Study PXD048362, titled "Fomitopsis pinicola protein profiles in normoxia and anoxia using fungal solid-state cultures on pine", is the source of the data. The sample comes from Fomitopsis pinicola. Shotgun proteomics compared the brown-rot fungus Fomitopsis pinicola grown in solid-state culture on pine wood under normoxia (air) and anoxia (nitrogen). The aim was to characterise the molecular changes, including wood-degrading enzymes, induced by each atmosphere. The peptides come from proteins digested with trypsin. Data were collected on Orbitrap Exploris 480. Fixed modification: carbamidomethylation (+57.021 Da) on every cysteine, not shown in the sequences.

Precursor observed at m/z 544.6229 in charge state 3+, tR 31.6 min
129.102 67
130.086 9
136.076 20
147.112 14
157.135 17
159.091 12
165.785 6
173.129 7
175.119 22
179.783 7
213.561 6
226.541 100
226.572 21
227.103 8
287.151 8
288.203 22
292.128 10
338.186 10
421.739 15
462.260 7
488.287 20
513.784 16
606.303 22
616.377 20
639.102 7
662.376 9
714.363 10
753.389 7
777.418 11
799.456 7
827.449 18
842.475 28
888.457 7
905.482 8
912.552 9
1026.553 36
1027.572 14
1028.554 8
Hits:
1. KYQWPSPEKAEIR - 99%
Molecular formula: C75H114N20O21
Monoisotopic mass: 1630.8467 Da
Error: +0.1 ppm
Cleavages seen: 6 of 12
Observed mass: 1630.847 Da
Order taken from the database: K1-W4, P5-S6, P7-E8, A10-E11
Assigned peaks: 1026.553 (y9) | 842.475 (y7) | 288.203 (y2) | 175.119 (y1) | 606.303 (b4) | 136.076 (Imm-Y) | 488.287 (y4) | 616.377 (y5) | 513.784 (y9^2) | 421.739 (y7^2) | 159.091 (Imm-W)